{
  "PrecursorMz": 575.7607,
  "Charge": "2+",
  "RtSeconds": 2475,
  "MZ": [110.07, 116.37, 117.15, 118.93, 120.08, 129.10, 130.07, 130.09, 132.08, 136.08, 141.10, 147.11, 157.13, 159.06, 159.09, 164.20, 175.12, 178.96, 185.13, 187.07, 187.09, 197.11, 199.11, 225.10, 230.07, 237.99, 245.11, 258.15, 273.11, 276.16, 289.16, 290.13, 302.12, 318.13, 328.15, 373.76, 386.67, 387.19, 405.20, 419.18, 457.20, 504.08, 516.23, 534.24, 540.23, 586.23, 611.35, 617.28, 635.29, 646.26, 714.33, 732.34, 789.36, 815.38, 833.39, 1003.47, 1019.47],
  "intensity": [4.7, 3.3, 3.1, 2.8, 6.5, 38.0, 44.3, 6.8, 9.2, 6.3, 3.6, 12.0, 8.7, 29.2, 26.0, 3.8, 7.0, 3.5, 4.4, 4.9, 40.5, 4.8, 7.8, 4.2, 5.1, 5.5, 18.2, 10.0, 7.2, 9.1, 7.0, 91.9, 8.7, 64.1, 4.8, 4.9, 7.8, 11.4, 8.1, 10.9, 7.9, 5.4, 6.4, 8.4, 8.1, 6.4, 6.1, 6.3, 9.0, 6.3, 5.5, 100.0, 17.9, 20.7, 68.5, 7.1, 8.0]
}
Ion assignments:
| m/z | ion |
|---|---|
| 147.11 | y1 |
| 276.16 | y2 |
| 405.20 | y3 |
| 534.24 | y4 |
| 635.29 | y5 |
| 732.34 | y6 |
| 833.39 | y7 |
| 1019.47 | y8 |
| 318.13 | b2 |
| 419.18 | b3 |
| 516.23 | b4 |
| 617.28 | b5 |
| 129.10 | y1-H2O |
| 130.09 | y1-NH3 |
| 258.15 | y2-H2O |
| 387.19 | y3-H2O |
| 714.33 | y6-H2O |
| 815.38 | y7-H2O |
| 290.13 | a2 |
| 199.11 | int(TP) |
| 328.15 | int(PTE) |
| 457.20 | int(PTEE) |
| 586.23 | int(PTEEE) |
| 159.09 | imm W |
ID: MWTPTEEEK, 99%
Calculated mass: 1149.5012 Da
Species: Homo sapiens
Measured neutral mass: 1149.507 Da
Residues whose order the peaks leave open: none

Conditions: Biological source: Homo sapiens. The sample was digested using trypsin. Acquired with HCD fragmentation.